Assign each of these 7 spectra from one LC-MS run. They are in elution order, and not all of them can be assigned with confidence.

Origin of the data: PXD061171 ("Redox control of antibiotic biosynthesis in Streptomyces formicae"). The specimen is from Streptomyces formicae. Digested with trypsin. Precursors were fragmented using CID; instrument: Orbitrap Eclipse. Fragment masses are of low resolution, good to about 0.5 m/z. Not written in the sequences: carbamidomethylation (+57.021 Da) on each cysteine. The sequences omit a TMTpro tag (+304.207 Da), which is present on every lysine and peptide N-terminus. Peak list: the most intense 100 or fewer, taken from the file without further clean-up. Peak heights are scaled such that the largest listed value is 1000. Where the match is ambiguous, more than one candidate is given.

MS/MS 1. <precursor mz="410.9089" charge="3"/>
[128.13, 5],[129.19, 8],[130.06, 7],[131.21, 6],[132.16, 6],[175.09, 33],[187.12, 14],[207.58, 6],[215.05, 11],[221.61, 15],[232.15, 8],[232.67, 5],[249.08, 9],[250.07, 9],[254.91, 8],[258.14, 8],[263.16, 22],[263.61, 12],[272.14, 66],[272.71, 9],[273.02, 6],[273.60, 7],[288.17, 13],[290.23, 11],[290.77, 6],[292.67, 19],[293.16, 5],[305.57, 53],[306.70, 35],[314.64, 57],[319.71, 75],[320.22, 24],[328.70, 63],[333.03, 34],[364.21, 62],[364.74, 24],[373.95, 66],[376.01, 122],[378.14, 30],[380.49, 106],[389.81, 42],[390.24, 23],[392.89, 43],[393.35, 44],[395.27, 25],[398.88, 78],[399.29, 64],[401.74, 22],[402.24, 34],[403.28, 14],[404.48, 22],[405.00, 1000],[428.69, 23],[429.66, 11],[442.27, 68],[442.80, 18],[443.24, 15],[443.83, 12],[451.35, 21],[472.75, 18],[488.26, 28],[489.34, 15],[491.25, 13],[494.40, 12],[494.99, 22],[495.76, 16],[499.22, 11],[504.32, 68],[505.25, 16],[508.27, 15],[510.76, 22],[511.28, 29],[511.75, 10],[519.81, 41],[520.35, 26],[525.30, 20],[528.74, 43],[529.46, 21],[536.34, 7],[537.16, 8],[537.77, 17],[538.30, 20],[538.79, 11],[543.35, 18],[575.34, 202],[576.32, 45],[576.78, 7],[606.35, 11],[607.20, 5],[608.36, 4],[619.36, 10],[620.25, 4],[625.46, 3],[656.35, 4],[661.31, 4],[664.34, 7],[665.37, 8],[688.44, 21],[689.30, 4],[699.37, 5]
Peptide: HTIATLDR - very likely, 90%
Elemental formula: C47[13C]7H92N14[15N]2O16
Labelled peaks: 175.09 y1, 395.27 y7^2, 405.00 p-18^3, 442.27 b1, 504.32 y4, 505.25 y4 isotope, 575.34 y5, 576.32 y5 isotope, 688.44 y6, 689.30 y6 isotope

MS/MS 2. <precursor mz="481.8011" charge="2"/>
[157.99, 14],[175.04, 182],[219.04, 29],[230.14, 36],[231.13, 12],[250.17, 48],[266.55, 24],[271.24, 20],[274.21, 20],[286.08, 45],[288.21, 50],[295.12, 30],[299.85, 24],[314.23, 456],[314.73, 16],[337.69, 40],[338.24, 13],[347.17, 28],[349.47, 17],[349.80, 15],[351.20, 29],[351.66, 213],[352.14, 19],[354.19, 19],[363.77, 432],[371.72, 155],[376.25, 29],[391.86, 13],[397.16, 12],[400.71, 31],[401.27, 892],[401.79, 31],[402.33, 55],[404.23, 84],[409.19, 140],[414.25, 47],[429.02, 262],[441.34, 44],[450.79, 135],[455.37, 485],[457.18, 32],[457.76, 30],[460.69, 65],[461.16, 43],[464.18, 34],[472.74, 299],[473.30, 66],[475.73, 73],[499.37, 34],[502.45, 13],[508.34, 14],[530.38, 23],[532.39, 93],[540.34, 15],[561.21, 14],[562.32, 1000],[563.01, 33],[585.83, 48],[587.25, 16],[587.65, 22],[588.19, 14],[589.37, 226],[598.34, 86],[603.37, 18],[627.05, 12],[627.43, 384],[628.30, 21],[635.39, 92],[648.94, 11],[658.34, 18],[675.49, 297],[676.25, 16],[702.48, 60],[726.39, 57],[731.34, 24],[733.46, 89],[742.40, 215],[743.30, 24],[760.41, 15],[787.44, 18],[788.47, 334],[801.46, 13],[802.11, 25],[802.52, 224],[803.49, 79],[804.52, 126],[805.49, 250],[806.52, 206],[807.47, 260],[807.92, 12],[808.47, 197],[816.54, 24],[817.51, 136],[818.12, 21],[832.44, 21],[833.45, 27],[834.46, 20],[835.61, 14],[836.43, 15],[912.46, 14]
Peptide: no confident match

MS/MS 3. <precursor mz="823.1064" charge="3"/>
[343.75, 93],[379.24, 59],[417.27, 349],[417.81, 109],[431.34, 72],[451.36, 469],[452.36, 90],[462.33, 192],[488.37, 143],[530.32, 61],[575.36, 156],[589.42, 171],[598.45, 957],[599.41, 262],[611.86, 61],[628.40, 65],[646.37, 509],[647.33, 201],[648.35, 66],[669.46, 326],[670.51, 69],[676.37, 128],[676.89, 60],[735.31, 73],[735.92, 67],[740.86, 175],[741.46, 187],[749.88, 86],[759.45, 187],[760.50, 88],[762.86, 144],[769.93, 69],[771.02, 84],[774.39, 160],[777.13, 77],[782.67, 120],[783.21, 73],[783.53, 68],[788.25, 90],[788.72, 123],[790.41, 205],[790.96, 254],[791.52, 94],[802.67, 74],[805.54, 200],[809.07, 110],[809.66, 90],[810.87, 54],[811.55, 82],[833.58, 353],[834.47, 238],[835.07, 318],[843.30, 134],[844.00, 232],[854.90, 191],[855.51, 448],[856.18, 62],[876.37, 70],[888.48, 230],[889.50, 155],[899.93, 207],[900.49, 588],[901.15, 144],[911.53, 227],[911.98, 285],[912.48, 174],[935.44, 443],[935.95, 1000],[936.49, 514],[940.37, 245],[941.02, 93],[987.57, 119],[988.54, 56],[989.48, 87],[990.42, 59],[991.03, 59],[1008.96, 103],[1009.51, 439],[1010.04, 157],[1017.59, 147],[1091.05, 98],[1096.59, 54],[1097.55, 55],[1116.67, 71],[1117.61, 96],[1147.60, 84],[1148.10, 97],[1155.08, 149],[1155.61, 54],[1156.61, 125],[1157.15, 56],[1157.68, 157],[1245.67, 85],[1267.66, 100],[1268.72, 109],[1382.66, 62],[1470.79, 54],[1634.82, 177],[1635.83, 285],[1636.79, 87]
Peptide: no peptide assigned

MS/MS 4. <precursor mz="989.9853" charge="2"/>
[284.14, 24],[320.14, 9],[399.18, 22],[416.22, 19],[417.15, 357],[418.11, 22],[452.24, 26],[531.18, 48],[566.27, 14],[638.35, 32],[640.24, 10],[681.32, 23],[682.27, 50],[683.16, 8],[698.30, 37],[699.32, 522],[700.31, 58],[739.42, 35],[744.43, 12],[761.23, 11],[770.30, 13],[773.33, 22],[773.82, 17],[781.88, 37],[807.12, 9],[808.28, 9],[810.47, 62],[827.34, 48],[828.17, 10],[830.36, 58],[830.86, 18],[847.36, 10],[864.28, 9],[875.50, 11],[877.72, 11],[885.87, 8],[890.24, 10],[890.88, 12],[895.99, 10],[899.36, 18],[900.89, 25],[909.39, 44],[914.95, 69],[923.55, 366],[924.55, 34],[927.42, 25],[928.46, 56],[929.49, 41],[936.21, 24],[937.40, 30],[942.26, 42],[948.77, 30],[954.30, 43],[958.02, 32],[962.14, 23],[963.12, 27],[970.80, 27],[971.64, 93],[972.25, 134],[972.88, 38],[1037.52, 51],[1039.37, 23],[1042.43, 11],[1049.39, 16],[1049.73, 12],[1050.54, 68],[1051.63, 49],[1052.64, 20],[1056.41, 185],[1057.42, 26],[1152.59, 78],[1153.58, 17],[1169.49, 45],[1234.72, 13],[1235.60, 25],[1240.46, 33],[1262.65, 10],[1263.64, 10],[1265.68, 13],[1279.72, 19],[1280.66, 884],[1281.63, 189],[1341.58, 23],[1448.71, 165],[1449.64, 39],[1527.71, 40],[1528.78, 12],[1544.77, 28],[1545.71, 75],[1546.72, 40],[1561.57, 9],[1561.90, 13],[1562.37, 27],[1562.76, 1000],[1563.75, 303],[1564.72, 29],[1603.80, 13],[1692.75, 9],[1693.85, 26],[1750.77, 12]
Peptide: unknown

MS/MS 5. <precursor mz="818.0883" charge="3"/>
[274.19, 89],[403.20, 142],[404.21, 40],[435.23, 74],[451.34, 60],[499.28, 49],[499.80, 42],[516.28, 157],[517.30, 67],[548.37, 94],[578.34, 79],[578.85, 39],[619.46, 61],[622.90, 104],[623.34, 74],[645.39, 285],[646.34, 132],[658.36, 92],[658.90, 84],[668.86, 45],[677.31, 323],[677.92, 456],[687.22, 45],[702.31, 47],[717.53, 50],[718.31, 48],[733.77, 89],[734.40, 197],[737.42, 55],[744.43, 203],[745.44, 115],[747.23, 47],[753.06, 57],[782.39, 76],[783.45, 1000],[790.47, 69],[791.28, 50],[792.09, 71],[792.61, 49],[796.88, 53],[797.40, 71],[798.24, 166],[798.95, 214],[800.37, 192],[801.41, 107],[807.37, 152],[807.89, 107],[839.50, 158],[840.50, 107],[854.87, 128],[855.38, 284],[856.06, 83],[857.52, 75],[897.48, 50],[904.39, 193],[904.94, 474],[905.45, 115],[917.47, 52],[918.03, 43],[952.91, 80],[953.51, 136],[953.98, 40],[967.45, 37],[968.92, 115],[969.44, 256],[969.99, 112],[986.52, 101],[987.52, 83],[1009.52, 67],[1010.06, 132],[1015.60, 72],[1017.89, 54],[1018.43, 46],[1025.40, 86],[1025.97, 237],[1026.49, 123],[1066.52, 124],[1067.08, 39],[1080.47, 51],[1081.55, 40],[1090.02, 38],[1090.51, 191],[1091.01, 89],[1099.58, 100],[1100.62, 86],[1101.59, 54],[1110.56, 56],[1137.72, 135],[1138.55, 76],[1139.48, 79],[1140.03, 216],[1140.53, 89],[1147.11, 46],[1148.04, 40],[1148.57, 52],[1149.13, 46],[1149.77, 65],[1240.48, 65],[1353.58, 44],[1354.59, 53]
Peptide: no confident match

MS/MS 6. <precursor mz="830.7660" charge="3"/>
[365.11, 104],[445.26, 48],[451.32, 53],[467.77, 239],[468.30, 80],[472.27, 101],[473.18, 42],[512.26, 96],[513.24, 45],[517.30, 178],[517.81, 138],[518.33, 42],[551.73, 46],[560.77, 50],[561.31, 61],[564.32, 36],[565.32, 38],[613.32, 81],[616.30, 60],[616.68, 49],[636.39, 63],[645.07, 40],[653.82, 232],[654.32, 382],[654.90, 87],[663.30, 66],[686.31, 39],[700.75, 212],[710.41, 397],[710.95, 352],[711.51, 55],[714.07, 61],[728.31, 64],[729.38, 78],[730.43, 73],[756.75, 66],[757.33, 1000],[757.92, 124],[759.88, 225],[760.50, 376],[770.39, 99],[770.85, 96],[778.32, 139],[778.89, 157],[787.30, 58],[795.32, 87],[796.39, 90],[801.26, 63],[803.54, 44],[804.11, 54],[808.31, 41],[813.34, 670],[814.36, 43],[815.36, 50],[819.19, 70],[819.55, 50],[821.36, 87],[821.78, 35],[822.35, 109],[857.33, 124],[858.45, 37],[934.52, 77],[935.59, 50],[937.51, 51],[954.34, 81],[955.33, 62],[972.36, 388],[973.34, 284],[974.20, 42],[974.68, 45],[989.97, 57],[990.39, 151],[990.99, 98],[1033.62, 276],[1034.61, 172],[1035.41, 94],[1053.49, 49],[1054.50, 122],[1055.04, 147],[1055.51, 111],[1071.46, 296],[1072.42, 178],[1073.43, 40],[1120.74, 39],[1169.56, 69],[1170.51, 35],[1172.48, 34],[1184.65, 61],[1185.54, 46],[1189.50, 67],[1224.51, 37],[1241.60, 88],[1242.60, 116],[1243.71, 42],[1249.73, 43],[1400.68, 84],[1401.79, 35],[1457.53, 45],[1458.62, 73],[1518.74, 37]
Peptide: no confident match

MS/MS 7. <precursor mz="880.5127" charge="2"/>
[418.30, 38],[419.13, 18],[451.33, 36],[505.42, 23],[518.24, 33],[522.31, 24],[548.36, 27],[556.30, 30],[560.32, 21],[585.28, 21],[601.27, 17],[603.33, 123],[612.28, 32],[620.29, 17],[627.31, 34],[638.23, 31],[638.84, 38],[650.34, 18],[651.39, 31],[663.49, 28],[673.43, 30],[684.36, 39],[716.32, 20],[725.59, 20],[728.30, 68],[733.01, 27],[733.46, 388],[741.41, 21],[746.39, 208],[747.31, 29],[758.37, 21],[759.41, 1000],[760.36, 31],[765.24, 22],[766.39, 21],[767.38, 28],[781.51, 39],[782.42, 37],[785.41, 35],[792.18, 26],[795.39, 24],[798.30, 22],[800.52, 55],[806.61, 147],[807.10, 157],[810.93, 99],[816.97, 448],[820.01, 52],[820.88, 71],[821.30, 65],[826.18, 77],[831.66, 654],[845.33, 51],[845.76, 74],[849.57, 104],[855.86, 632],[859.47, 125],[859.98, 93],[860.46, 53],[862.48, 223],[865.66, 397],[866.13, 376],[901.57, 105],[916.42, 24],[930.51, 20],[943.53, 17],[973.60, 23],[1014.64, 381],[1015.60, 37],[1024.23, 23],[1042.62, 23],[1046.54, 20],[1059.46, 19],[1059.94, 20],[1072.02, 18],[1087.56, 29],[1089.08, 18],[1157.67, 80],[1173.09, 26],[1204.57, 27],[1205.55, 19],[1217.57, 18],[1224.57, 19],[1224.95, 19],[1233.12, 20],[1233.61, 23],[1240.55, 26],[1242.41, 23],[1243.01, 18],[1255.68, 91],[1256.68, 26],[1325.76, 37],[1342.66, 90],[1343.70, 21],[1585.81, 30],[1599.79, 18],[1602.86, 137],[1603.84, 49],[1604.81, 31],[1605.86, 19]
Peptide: LSPVELVDSVLER - likely, 75%
Labelled peaks: 418.30 b1, 505.42 b2, 585.28 y5-18, 603.33 y5, 673.43 a4, 943.53 b6, 1014.64 a7, 1042.62 b7, 1157.67 b8, 1255.68 y11, 1256.68 y11 isotope, 1342.66 y12, 1585.81 b12